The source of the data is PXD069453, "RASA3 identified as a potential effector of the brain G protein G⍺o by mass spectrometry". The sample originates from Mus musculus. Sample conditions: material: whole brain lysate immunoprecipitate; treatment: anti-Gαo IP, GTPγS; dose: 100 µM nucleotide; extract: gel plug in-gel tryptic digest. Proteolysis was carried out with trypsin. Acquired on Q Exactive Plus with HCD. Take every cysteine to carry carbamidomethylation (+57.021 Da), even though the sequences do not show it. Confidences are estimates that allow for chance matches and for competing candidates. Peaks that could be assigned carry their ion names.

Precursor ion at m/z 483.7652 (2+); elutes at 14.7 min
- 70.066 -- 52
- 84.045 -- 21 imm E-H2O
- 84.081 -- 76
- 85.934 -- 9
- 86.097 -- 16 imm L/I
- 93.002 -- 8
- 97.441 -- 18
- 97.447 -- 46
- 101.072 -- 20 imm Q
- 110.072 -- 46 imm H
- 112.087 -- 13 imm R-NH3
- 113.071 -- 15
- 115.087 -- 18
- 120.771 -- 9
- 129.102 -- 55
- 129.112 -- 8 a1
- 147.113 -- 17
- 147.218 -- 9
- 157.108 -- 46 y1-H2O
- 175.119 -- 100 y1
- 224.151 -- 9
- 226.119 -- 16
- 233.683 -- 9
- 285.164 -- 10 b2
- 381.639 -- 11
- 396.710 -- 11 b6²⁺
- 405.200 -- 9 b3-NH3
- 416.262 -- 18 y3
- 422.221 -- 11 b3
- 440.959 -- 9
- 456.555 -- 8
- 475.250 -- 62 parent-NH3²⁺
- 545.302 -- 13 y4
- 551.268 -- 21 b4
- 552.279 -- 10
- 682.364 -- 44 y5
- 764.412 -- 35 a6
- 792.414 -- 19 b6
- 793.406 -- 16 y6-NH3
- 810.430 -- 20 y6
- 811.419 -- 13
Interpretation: RQHEQLR (prob. 99%)
Elemental formula: C39H67N17O12 | Monoisotopic mass: 965.5155 Da | Intensity explained: 57% | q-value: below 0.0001 | From protein: Cytoplasmic dynein 1 heavy chain 1 (Dync1h1, Q9JHU4) | Residues: 469-475 | Protein's organism: Mus musculus | Neutral mass: 965.516 Da | Residues the ladder does not order: Q5-L6